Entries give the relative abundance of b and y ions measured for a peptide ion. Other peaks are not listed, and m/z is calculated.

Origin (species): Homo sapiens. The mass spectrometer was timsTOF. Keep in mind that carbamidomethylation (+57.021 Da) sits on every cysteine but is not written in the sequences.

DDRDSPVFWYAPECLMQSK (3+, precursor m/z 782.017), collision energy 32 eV
234.145  435 <y2>
466.709  730 <b8 2+>
493.244  228 <y4>
496.731  662 <y8 2+>
559.749  595 <b9 2+>
589.221  549 <b5>
613.781  507 <y10 2+>
641.280  404 <b10 2+>
676.799  569 <b11 2+>
706.820  823 <y11 2+>
785.342  999 <b7>
895.401  228 <y7>
932.411  321 <b8>
992.454  409 <y8>
1055.953  248 <b17 2+>
1057.495  259 <y17 2+>
1063.491  228 <y9>
1118.490  357 <b9>
1226.554  585 <y10>
1281.553  119 <b10>
1352.591  280 <b11>

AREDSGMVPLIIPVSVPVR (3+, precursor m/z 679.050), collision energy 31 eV
377.235  999 <y7 2+>
470.309  441 <y4>
472.215  675 <b4>
528.761  688 <b10 2+>
557.341  830 <y5>
585.303  714 <b11 2+>
595.387  460 <y11 2+>
644.921  694 <y12 2+>
656.409  655 <y6>
753.462  435 <y7>
846.377  519 <b8>
866.546  363 <y8>
1056.514  246 <b10>
1189.767  311 <y11>

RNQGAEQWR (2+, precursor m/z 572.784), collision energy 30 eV
489.257  759 <y3>
656.311  570 <b6>
689.337  999 <y5>
746.358  471 <y6>
784.370  677 <b7>
874.417  512 <y7>
970.449  421 <b8>
988.460  355 <y8>

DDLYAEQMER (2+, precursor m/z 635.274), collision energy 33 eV
231.061  277 <b2>
344.145  999 <b3>
435.202  395 <y3>
507.209  449 <b4>
563.261  309 <y4>
578.246  341 <b5>
692.303  536 <y5>
763.340  744 <y6>
926.404  367 <y7>
1039.488  392 <y8>

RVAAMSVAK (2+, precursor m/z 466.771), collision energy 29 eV
218.150  352 <y2>
256.177  253 <b2>
327.214  352 <b3>
398.251  286 <b4>
529.292  382 <b5>
616.324  999 <b6>
677.365  265 <y7>
715.392  617 <b7>
786.429  557 <b8>

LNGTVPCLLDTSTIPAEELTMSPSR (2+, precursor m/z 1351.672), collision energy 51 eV
359.204  337 <y3>
446.236  633 <y4>
485.272  999 <b5>
742.355  325 <b7>
968.523  290 <b9>
1184.598  470 <b11>
1217.583  302 <y11>
1330.667  412 <y12>
1485.762  134 <b14>

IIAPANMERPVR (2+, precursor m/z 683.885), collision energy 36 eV
227.175  432 <b2>
298.213  382 <b3>
371.240  579 <y3>
395.265  999 <b4>
527.341  339 <y4>
840.428  826 <b8>
901.467  222 <y7>
972.504  709 <y8>
996.530  228 <b9>
1069.557  259 <y9>
1140.594  333 <y10>
1192.651  487 <b11>
1253.678  370 <y11>

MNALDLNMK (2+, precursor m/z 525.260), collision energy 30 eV
246.091  105 <b2>
278.153  233 <y2>
317.128  309 <b3>
392.196  332 <y3>
430.212  204 <b4>
505.280  177 <y4>
545.239  214 <b5>
620.307  999 <y5>
658.323  214 <b6>
733.391  858 <y6>
772.366  214 <b7>
804.428  959 <y7>
903.406  276 <b8>
918.471  575 <y8>

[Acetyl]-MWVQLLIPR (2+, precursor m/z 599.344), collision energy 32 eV
360.138  669 <b2>
459.206  834 <b3>
498.340  999 <y4>
611.424  504 <y5>
700.349  504 <b5>
739.482  895 <y6>
838.551  817 <y7>
1024.630  348 <y8>

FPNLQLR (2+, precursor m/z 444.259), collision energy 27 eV
288.203  381 <y2>
359.171  246 <b3>
416.262  307 <y3>
472.255  995 <b4>
529.346  270 <y4>
600.314  172 <b5>
643.389  999 <y5>
740.441  749 <y6>

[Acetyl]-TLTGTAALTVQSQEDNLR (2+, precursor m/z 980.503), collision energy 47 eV
288.203  226 <y2>
358.197  486 <b3>
402.246  999 <y3>
415.219  486 <b4>
516.266  513 <b5>
517.273  192 <y4>
587.304  691 <b6>
646.315  500 <y5>
658.341  410 <b7>
771.425  766 <b8>
774.374  370 <y6>
861.406  205 <y7>
872.472  534 <b9>
989.465  698 <y8>
1088.533  212 <y9>
1189.581  486 <y10>
1302.665  212 <y11>
1373.702  349 <y12>
1444.739  581 <y13>
1602.808  329 <y15>